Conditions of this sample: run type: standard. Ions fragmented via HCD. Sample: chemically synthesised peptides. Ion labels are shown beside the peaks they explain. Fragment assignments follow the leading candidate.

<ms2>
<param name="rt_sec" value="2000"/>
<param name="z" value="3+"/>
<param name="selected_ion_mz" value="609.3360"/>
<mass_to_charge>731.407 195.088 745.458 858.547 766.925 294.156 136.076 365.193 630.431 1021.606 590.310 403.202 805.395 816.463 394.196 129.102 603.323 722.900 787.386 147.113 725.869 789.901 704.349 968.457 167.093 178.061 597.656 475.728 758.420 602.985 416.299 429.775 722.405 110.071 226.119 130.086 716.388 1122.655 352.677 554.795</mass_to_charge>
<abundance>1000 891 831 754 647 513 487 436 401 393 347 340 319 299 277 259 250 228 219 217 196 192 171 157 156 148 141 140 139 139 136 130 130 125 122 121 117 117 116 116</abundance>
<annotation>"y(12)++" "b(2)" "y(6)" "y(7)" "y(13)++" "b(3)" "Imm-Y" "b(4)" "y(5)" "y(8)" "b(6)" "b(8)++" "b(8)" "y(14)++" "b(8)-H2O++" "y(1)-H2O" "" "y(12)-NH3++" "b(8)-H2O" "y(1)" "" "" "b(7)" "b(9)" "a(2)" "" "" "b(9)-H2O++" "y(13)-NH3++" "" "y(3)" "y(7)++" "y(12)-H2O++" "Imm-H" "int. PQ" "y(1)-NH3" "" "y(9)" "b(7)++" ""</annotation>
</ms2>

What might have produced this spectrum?
GHVAPQNTYLDTIIRK - 0.99